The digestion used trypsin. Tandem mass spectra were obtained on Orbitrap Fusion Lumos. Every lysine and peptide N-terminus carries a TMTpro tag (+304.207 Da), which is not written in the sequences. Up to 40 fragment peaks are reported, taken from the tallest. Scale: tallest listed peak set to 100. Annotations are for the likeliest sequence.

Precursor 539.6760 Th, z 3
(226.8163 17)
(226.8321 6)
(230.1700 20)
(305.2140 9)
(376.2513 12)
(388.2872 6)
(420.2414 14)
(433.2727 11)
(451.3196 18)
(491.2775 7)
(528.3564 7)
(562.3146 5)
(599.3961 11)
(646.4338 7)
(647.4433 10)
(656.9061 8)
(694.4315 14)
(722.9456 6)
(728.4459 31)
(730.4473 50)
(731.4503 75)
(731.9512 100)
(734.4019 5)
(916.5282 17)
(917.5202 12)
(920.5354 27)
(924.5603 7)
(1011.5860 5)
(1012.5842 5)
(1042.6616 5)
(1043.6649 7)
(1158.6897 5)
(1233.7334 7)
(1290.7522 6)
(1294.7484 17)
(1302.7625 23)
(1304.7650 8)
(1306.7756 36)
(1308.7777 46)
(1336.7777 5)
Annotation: 451.3196 = y1+ +K | 528.3564 = y4++ +TAK | 376.2513 = y5+++ +A | 599.3961 = y6++ +A | 420.2414 = b1+ +D | 491.2775 = b2+ +A | 562.3146 = b3+ +A | 734.4019 = b5+ +TA | 305.2140 = intact tag
Plausible peptides: {"DAATAKK": "fairly confident"}
Mods: only the fixed ones
Chemical formula: C53[13C]21H128N12[15N]6O20
Monoisotopic mass: 1616.0079 Da
Intensity explained: 13%
Bond coverage: 5 of 6
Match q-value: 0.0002
Residues whose order the peaks leave open: T4-A5